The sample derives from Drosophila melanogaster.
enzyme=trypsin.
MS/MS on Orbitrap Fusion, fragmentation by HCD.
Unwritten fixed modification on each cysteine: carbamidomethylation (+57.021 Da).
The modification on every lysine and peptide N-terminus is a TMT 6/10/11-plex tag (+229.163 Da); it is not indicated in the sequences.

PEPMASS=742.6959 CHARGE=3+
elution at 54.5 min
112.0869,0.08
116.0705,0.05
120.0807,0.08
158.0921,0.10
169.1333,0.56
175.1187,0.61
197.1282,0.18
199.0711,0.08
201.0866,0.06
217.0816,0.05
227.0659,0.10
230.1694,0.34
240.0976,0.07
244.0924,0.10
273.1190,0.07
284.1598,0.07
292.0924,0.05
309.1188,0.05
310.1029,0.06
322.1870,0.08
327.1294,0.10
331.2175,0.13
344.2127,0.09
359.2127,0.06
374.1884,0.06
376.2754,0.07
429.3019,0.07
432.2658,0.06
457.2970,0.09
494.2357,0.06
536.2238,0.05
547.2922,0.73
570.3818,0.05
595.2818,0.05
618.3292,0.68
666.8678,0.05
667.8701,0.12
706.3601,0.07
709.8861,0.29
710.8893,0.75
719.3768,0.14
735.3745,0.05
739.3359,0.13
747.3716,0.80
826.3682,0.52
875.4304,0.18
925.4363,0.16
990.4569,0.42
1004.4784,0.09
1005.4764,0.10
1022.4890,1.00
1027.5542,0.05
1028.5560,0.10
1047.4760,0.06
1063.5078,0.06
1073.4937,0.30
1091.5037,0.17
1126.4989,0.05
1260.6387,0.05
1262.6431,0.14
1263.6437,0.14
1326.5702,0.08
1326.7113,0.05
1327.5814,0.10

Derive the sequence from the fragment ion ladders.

In neutral form, the 3+ precursor at m/z 742.6959 has a mass of 2225.066 Da.

y ions read from the C-terminal end; the starting point is water plus a proton (19.018):
y1 175.1187: +156.1009 = R
y? 494.2357: +319.1170 = an open gap
y? 595.2818: +101.0461 = T
y? 739.3359: +144.0541 = a mass that would fit G + S
y? 826.3682: +87.0323 = S
y? 925.4363: +99.0681 = V
y? 1022.4890: +97.0527 = P
Remaining mass between the last y ion and MH+: 1203.58 = an open gap

For the b series, read from the N-terminus and start from a proton (1.007):
b1 331.2175: +330.2102 = T with the terminal +229.16
b2 432.2658: +101.0483 = T
b3 547.2922: +115.0264 = D
b4 618.3292: +71.0370 = A
b5 747.3716: +129.0424 = E
b6 875.4304: +128.0588 = Q
b7 990.4569: +115.0265 = D
b8 1091.5037: +101.0468 = T

The complement of y 1022.4890 lies 113.09 from b 1091.5037: L/I

So far the sequence reads TTDAEQDTLPVS[144.0541]T[319.1170]R, with masses in place of the unread parts. L stands for leucine or isoleucine, which have the same mass.

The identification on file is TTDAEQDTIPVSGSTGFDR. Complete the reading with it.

- GS: calculated 144.053, observed 144.0541
- GFD: calculated 319.117, observed 319.1170
Peptide mass: 2225.065 Da (calculated).

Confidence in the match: 99%
Fragment ions: [(112.0869, "immonium R-NH3"), (120.0807, "immonium F"), (158.0921, "y1-NH3"), (169.1333, "PV-CO internal"), (175.1187, "y1"), (197.1282, "PV internal"), (199.0711, "TD-H2O internal"), (201.0866, "AE internal"), (217.0816, "TD internal"), (230.1694, "cleaved tag"), (244.0924, "QD internal"), (273.1190, "y2-NH3"), (284.1598, "PVS internal"), (331.2175, "b1"), (432.2658, "b2"), (494.2357, "y4"), (547.2922, "b3"), (595.2818, "y5"), (618.3292, "b4"), (719.3768, "a5"), (739.3359, "y7"), (747.3716, "b5"), (826.3682, "y8"), (875.4304, "b6"), (925.4363, "y9"), (990.4569, "b7"), (1004.4784, "y10-H2O"), (1005.4764, "y10-H2O isotope"), (1022.4890, "y10"), (1063.5078, "a8"), (1073.4937, "b8-H2O"), (1091.5037, "b8")]